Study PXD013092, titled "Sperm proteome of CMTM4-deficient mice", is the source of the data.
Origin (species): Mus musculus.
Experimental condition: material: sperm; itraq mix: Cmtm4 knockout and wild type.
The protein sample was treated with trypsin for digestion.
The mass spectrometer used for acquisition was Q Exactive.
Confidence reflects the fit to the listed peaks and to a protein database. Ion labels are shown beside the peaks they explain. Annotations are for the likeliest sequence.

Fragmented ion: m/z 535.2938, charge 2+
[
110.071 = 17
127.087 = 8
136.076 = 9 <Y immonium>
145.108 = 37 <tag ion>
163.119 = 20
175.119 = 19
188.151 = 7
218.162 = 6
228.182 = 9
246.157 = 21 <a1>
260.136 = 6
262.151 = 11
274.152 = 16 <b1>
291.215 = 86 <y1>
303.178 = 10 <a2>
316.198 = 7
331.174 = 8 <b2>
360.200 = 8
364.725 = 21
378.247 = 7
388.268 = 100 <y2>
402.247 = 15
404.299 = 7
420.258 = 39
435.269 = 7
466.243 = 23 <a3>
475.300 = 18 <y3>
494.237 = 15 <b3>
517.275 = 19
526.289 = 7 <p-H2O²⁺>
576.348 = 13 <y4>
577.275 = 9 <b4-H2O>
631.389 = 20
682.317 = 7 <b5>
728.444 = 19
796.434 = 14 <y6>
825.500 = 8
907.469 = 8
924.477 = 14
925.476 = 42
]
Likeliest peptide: [+144.1021]-EGYTSPK[+144.1021]
Match probability: 99%
Competing matches: none
Mods: an iTRAQ 4-plex tag on the N-terminus and an iTRAQ 4-plex tag on K7
Chemical formula: C42[13C]6H76N10[15N]2O15
Error: +3.3 ppm
Matched intensity: 53%
Cleavages seen: 6 of 6
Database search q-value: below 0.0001
From protein: Prolyl endopeptidase (Prep, Q9QUR6)
Order not fixed by the main ion series: none